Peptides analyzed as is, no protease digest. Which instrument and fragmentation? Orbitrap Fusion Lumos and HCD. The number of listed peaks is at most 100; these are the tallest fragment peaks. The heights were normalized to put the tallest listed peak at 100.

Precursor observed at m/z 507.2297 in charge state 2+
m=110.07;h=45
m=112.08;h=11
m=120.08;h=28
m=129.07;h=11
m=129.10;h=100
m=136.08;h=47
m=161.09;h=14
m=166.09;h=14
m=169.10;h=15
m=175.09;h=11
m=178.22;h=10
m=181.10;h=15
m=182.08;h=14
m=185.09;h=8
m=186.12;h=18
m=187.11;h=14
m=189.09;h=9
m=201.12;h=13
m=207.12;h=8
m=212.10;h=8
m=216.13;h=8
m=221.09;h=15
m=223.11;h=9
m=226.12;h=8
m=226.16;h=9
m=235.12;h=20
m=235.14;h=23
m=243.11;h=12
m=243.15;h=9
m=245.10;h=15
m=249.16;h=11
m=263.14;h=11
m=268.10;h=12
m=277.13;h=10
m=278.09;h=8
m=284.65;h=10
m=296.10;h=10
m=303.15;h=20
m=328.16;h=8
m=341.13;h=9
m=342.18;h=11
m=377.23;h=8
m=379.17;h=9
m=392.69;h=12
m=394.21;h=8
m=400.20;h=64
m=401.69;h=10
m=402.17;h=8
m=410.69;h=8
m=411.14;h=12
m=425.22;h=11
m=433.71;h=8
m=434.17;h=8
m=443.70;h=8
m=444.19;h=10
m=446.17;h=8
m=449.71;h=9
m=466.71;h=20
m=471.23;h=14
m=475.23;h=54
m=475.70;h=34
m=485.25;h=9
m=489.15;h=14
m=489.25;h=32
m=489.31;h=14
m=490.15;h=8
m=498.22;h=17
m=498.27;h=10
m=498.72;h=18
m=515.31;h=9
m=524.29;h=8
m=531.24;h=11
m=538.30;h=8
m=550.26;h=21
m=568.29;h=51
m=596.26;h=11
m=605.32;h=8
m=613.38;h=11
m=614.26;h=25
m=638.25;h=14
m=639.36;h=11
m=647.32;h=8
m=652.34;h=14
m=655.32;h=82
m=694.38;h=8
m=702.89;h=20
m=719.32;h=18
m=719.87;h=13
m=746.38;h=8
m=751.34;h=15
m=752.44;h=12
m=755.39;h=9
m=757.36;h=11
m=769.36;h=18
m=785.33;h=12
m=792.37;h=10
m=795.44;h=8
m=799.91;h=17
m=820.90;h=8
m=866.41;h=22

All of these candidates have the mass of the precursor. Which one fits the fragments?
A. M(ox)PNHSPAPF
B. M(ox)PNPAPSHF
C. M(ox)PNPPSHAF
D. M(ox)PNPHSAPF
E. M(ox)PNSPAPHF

Answer: E
Tally of matched b and y ions: 8 for A, 8 for B, 7 for C, 8 for D and 14 for E.

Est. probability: 0.99
Peak identities: 655.32 is y6+ | 400.20 is y3+ | 475.23 is precursor-CH4SO++ | 568.29 is y5+ | 110.07 is imm. H | 120.08 is imm. F | 614.26 is b6+ | 866.41 is y8+ | 550.26 is b6-CH4SO+ | 303.15 is y2+ | 769.36 is y7+ | 498.72 is precursor-NH3++ | 498.22 is precursor-H2O++ | 245.10 is b2+ | 181.10 is b2-CH4SO+ | 166.09 is y1+ | 471.23 is y4+ | 596.26 is b6-H2O+ | 284.65 is y5++ | 341.13 is b3-H2O+ | 328.16 is y6++ | 446.17 is b4+ | 647.32 is b7-CH4SO+ | 433.71 is y8++